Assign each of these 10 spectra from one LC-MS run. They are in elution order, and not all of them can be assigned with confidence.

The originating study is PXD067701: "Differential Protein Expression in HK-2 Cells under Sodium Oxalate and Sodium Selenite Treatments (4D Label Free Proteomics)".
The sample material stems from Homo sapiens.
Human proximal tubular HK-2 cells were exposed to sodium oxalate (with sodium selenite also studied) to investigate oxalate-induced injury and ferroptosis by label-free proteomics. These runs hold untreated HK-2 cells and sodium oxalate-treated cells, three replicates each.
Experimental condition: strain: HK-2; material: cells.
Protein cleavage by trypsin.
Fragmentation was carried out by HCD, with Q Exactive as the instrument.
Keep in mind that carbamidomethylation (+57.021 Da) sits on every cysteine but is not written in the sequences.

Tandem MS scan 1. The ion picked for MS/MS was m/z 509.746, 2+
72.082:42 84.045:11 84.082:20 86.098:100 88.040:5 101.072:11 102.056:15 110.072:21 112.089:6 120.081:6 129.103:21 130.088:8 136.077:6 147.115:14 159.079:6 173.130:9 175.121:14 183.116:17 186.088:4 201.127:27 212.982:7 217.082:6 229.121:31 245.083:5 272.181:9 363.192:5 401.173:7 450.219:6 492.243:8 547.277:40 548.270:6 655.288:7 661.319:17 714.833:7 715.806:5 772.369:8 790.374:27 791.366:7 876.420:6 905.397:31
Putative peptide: unidentified
Measured neutral mass: 1017.477 Da

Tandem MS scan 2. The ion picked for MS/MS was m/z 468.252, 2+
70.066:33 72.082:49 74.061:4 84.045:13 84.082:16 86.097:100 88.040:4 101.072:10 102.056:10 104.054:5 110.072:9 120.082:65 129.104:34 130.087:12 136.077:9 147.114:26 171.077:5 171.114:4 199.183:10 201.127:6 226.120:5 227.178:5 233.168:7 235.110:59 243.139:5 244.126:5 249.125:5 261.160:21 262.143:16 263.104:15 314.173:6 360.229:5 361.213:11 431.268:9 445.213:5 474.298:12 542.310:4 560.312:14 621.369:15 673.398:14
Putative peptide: DFLEAVNK
Certainty: 0.95
Also possible: -
PTMs: none
Formula: C42H66N10O14
Measured neutral mass: 934.489 Da
Fragment annotation:
147.114  y1+
261.160  y2+
360.229  y3+
431.268  y4+
560.312  y5+
673.398  y6+
263.104  b2+
129.104  y1-H2O+
130.087  y1-NH3+
88.040  a1+
235.110  a2+
171.114  AV internal
243.139  LE internal
72.082  Imm-V
84.045  Imm-E-H2O
84.082  Imm-K-NH3
86.097  Imm-L/I
102.056  Imm-E
120.082  Imm-F

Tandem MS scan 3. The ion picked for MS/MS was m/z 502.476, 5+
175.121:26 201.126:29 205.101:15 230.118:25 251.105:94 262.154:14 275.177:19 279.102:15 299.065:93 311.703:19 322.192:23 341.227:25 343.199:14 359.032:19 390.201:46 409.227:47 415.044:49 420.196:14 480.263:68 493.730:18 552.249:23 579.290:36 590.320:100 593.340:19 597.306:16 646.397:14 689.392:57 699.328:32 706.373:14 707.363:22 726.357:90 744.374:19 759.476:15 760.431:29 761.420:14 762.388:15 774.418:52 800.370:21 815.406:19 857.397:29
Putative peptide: not identified
Measured neutral mass: 2507.344 Da

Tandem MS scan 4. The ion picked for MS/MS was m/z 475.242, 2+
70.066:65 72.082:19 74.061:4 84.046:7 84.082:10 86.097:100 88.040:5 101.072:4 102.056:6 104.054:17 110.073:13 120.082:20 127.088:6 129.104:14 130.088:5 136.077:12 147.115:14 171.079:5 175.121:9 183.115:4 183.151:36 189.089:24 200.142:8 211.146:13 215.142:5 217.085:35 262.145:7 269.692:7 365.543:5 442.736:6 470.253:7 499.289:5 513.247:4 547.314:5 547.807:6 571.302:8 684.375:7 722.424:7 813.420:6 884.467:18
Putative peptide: not identified
Measured neutral mass: 948.469 Da

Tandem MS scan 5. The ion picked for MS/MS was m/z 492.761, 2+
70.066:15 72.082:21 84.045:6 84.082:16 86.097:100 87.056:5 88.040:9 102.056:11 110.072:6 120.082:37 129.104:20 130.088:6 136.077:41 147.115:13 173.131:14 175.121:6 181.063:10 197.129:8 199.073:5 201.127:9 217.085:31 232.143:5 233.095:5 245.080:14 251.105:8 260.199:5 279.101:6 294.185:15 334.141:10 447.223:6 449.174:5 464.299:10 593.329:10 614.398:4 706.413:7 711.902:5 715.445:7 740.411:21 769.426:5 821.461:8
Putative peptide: unassigned
Measured neutral mass: 983.507 Da

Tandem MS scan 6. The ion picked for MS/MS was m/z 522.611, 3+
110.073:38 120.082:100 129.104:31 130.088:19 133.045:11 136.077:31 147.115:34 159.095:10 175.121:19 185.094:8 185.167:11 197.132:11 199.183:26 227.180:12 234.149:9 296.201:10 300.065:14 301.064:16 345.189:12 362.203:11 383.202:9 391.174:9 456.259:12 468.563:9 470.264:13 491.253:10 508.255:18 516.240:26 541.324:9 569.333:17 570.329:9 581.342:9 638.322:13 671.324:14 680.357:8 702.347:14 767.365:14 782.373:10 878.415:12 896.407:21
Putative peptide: unidentified
Measured neutral mass: 1564.811 Da

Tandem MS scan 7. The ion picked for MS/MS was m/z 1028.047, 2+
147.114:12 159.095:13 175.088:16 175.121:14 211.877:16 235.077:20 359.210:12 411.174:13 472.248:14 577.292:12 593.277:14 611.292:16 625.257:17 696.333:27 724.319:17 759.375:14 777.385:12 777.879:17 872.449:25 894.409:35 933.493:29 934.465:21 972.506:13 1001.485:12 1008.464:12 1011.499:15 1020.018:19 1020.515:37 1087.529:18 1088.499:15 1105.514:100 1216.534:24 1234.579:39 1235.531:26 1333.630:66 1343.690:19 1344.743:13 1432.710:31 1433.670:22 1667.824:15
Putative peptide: none found
Measured neutral mass: 2054.079 Da

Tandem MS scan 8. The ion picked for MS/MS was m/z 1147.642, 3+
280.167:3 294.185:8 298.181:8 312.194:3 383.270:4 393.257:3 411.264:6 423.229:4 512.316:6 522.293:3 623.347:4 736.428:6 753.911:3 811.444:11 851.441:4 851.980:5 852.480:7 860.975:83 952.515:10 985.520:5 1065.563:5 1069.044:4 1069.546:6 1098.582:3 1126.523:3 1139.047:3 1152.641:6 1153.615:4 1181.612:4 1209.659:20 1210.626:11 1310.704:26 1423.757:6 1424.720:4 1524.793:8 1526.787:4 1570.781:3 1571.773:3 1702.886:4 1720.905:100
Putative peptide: no confident match
Measured neutral mass: 3439.904 Da

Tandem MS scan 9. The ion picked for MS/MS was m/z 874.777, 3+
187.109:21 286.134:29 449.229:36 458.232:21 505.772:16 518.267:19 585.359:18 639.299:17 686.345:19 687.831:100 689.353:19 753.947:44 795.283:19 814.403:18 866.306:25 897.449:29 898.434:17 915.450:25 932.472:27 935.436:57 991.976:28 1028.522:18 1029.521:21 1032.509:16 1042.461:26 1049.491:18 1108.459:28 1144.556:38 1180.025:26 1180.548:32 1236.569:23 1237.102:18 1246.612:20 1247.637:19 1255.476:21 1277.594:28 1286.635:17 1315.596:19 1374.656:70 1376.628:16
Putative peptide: no reliable match
Measured neutral mass: 2621.309 Da

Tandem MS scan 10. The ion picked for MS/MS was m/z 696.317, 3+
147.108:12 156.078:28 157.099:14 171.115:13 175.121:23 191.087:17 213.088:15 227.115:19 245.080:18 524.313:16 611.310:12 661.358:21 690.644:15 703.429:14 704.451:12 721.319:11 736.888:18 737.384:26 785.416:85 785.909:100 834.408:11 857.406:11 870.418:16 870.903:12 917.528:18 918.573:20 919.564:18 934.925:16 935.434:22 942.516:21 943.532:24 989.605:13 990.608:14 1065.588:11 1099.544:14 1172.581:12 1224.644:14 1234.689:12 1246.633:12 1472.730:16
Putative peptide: no reliable match
Measured neutral mass: 2085.929 Da